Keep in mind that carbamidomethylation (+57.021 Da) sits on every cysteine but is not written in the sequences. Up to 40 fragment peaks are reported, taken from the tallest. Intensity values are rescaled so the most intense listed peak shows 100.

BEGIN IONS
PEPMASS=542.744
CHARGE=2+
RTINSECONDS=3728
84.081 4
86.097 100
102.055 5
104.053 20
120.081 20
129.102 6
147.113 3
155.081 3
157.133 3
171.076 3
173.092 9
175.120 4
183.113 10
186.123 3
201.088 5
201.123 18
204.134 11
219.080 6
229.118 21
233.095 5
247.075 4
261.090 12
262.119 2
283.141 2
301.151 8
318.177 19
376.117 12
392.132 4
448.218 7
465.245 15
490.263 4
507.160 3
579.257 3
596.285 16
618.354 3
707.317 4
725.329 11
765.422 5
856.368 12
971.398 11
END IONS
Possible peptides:
#1 IDMEMFNGK - 0.99
Modified residues: none; Elemental formula: C46H73N11O15S2; Monoisotopic mass: 1083.4729 Da; Backbone bonds with an ion: 8 of 8; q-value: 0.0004; Neutral mass: 1083.473 Da
Identified fragments:
y1 +K	147.113
y2 +G	204.134
y3 +N	318.177
y4 +F	465.245
y5 +M	596.285
y6 +E	725.329
y7 +M	856.368
y8 +D	971.398
b2 +ID	229.118
y1-H2O	129.102
y2-H2O	186.123
y3-NH3	301.151
y4-NH3	448.218
y5-NH3	579.257
y6-H2O	707.317
a2	201.123
internal DM-CO	219.080
internal ME-CO	233.095
internal DM	247.075
internal ME	261.090
internal FN	262.119
internal DME	376.117
internal MEM	392.132
internal DMEM	507.160
imm(K-NH3)	84.081
imm(L/I)	86.097
imm(E)	102.055
imm(M)	104.053
imm(F)	120.081

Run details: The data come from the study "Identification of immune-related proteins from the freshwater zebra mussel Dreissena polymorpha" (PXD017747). Sample origin: Dreissena polymorpha. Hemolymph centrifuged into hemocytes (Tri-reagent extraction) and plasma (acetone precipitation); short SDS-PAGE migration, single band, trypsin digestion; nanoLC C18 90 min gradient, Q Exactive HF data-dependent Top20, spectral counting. Protease for the digest: trypsin. Which instrument? Q Exactive HF.